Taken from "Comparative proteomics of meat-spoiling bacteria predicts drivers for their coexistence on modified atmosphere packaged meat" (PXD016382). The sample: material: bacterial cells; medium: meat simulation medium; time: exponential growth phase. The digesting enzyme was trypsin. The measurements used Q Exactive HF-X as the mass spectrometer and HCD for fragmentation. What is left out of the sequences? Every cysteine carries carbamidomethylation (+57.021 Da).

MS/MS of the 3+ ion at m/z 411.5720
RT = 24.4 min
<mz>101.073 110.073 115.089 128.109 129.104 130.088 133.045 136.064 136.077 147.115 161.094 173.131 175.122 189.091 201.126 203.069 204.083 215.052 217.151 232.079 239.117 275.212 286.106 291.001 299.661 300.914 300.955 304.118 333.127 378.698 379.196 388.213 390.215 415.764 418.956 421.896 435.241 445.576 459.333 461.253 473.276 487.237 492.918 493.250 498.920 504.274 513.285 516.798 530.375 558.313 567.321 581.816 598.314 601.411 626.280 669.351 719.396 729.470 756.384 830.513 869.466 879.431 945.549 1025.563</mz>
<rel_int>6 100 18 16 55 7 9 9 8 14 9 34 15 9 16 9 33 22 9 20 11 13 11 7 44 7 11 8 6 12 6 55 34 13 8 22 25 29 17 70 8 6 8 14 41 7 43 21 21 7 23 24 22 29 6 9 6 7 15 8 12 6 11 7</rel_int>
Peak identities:
147.115  y1
275.212  y2
459.333  y4
530.375  y5
601.411  y6
729.470  y7
830.513  y8
415.764  y8^2
945.549  y9
473.276  y9^2
516.798  y10^2
567.321  y11^2
201.126  b2
129.104  y1-H2O
130.088  y1-NH3
558.313  y11-H2O^2
173.131  a2
101.073  imm(Q)
Match: VTSDTQAAALKK (0.99)
Modified residues: none
Calculated monoisotopic mass: 1231.6772 Da
Error: +13.7 ppm
Backbone bonds with an ion: 10 of 11
Source protein: peptidylprolyl isomerase (BTBSAS_90081, A0A1D2KYS8)
Location: 265-276
Protein's organism: Brochothrix thermosphacta
Measured neutral mass: 1231.694 Da